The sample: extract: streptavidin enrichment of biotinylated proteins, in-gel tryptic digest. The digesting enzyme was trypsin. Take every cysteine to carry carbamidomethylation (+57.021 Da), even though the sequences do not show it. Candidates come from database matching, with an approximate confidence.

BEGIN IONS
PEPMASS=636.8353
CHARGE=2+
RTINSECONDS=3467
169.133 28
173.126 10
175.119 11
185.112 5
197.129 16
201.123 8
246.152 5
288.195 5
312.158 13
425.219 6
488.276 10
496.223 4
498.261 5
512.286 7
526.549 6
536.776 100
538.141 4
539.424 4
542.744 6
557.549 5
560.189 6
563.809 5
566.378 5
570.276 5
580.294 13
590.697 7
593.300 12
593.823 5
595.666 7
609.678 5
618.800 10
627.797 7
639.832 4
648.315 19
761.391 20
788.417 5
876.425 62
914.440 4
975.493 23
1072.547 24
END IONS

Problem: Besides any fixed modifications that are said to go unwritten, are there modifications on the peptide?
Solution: Nope.

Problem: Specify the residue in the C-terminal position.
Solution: Arginine (R).

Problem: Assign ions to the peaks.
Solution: 175.119 y1, 246.152 y2, 488.276 y4, 648.315 y5, 761.391 y6, 876.425 y7, 975.493 y8, 1072.547 y9, 536.776 y9++, 580.294 y10++, 201.123 b2, 914.440 b8, 173.126 a2, 169.133 PV-CO internal, 197.129 PV internal, 312.158 PVD internal

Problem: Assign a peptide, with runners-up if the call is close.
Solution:
* LSPVDLCELAR (0.99)

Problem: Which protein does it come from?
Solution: AMP deaminase (TGME49_234280, S8F041), residues 740 to 750.

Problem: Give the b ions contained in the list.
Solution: b2 and b8.

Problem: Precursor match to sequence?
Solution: Theoretical m/z = 636.8345, thus error = +1.3 ppm.